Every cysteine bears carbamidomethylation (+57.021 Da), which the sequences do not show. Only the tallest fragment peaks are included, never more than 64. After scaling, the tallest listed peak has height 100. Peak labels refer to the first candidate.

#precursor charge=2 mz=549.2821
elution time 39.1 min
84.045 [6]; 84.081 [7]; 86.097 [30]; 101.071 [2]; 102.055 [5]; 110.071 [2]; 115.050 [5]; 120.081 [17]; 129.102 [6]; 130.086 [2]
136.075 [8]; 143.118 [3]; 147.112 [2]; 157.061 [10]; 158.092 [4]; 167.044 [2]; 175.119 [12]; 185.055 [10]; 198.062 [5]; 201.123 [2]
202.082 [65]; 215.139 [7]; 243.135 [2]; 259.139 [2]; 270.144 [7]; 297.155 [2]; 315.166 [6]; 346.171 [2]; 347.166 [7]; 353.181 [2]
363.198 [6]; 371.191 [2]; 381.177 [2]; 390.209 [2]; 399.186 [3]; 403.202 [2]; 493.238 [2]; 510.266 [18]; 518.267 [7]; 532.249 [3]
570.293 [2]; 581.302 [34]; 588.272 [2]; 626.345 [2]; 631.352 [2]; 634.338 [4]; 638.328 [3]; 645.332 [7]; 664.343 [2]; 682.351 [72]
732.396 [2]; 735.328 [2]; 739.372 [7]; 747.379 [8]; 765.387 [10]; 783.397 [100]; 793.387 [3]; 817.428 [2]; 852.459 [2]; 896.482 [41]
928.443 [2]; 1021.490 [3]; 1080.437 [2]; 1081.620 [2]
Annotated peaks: y1+ = 175.119 | y3+ = 363.198 | y4+ = 510.266 | y5+ = 581.302 | y6+ = 682.351 | y7+ = 783.397 | y8+ = 896.482 | b2+ = 202.082 | b3+ = 315.166 | y1-NH3+ = 158.092 | y2-NH3+ = 259.139 | y3-NH3+ = 346.171 | y4-NH3+ = 493.238 | y6-H2O+ = 664.343 | y7-H2O+ = 765.387 | b2-NH3+ = 185.055 | b3-H2O+ = 297.155 | b4-NH3+ = 399.186 | b6-H2O+ = 570.293 | internal LT = 215.139 | imm. L/I = 86.097 | imm. F = 120.081
Ranked matches:
1. SNLTTAFSTR [0.99]
Elemental formula: C46H76N14O17
Precursor error: -1.5 ppm
Explained intensity: 74%
Precursor neutral mass: 1096.550 Da
Probably co-isolated: KYEM[Oxidation]FAQTLQQSR, 3+, precursor 549.27. Ions: y3+ = 390.209 | y4+ = 518.267 | y5+ = 631.352 | y6+ = 732.396

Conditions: The sample is from Schistosoma mansoni. Experimental condition: material: esophageal fragment of adult worm; time: adult, 45 days after mouse infection. Peptides were produced with trypsin as the protease. The spectra were recorded on Q Exactive HF.